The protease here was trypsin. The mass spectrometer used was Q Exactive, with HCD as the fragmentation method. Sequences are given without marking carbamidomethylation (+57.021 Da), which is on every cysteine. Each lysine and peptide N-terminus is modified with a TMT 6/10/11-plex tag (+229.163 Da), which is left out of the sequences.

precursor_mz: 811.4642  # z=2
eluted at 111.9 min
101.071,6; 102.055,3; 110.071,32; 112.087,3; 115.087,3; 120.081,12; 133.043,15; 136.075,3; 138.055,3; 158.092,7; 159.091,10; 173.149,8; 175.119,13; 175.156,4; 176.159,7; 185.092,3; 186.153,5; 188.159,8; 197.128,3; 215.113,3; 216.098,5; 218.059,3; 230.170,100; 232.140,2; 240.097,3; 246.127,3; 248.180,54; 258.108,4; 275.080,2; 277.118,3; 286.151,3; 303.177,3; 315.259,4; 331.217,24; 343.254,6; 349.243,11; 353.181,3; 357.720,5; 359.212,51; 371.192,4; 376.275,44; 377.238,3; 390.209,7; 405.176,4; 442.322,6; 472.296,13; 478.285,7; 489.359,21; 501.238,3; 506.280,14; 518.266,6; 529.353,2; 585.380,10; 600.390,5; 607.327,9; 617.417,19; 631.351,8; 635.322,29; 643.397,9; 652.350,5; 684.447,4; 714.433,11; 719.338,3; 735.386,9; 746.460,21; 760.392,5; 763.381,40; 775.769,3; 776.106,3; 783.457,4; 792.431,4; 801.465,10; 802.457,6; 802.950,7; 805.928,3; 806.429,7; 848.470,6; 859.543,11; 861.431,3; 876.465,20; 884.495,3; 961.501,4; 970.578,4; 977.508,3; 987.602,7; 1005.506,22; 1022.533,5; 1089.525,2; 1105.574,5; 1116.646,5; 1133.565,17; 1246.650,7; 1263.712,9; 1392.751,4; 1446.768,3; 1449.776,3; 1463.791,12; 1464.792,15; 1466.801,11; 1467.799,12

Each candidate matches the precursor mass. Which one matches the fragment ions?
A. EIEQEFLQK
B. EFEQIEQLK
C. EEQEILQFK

B, which is EFEQIEQLK. b and y ions that find a matching peak: 7 for A, 16 for B and 4 for C.

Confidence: 99%
Ions assigned: 101.071 (imm. Q) | 102.055 (imm. E) | 120.081 (imm. F) | 230.170 (tag ion) | 240.097 (int(EQ-H2O)) | 258.108 (int(EQ)) | 277.118 (int(FE)) | 331.217 (a1) | 353.181 (int(EQI-H2O)) | 359.212 (b1) | 371.192 (int(EQI)) | 376.275 (y1) | 405.176 (int(FEQ)) | 478.285 (a2) | 489.359 (y2) | 506.280 (b2) | 600.390 (y3-NH3) | 607.327 (a3) | 617.417 (y3) | 635.322 (b3) | 735.386 (a4) | 746.460 (y4) | 763.381 (b4) | 802.457 (parent-H2O++) | 802.950 (parent-NH3++) | 848.470 (a5) | 859.543 (y5) | 876.465 (b5) | 970.578 (y6-NH3) | 977.508 (a6) | 987.602 (y6) | 1005.506 (b6) | 1105.574 (a7) | 1116.646 (y7) | 1133.565 (b7) | 1246.650 (b8) | 1263.712 (y8)